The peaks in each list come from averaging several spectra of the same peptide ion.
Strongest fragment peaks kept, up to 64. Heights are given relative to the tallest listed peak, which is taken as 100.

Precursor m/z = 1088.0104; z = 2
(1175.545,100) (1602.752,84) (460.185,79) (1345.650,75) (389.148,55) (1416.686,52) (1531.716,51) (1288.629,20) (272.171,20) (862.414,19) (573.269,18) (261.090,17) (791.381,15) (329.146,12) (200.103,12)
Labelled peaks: 1175.545 (y10), 1602.752 (y15), 460.185 (b4), 1345.650 (y12), 389.148 (b3), 1416.686 (y13), 1531.716 (y14), 1288.629 (y11), 272.171 (y2), 862.414 (y7), 573.269 (b5), 261.090 (b2), 791.381 (y6), 329.146 (int. EQA), 200.103 (int. QA)
Peptide call: MEQAIADAGLSPEAYQNNPR
ID confidence: very strong, 99%
Formula: C91H143N27O33S | Monoisotopic mass: 2174.0062 Da | Cleavages seen: 12 of 19

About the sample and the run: Organism: Escherichia coli. The peptide ions were fragmented by HCD.